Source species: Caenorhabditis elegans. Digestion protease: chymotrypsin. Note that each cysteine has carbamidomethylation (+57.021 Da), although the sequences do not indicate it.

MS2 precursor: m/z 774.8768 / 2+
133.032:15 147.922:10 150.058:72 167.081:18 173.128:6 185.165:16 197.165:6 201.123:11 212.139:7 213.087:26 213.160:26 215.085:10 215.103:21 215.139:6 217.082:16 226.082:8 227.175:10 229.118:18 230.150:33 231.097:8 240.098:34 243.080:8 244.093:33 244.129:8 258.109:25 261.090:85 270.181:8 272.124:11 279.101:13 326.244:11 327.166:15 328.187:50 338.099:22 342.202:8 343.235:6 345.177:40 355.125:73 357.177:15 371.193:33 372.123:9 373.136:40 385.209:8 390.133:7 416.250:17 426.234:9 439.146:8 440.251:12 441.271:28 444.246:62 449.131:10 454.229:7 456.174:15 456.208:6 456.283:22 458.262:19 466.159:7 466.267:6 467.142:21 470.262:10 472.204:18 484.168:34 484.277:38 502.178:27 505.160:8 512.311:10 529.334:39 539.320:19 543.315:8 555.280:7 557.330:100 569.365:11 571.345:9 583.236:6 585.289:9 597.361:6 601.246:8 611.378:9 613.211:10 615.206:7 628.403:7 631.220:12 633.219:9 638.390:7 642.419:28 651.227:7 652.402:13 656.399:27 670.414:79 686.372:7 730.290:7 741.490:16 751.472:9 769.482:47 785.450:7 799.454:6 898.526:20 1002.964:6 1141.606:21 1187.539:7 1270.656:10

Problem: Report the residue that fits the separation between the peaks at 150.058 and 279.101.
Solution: Delta = 129.043; match: glutamate (E) (residue mass 129.043).

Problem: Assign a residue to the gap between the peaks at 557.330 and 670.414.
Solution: The separation is 113.084, consistent with leucine or isoleucine (L/I) at residue mass 113.084.

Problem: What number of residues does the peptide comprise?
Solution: 13 residues long.

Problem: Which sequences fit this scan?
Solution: TKDVIIVEQDEEM
Certainty: 0.99
Runners-up: none

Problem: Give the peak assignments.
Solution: 150.06 [y(1)], 212.14 [b(2)-H2O], 230.15 [b(2)], 261.09 [y(2)-H2O], 279.10 [y(2)], 326.24 [internal-VII], 327.17 [b(3)-H2O], 328.19 [internal-DVI], 342.20 [internal-IVE], 345.18 [b(3)], 355.13 [internal-EQD-H2O], 357.18 [internal-VEQ], 373.14 [internal-EQD], 390.13 [y(3)-H2O], 416.25 [a(4)], 426.23 [b(4)-H2O], 441.27 [internal-DVII], 444.25 [b(4)], 456.28 [internal-KDVI], 470.26 [internal-IVEQ], 472.20 [internal-VEQD], 502.18 [internal-EQDE], 505.16 [y(4)-H2O], 529.33 [a(5)], 539.32 [b(5)-H2O], 557.33 [b(5)], 633.22 [y(5)-H2O], 642.42 [a(6)], 651.23 [y(5)], 652.40 [b(6)-H2O], 670.41 [b(6)], 741.49 [a(7)], 751.47 [b(7)-H2O], 769.48 [b(7)], 898.53 [b(8)], 1141.61 [b(10)], 1270.66 [b(11)]

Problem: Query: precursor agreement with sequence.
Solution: The calculated value is m/z 774.8767, and the resulting error is +0.1 ppm.

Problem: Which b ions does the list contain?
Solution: b2, b3, b4, b5, b6, b7, b8, b10 and b11.

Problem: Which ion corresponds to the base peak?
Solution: The annotation at m/z 557.330 is b(5), which stands for the first 5 residues (TKDVI), charge 1+.

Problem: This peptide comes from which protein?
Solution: UDP-glucuronosyltransferase (ugt-26, H2KYQ0), residues 73 to 85.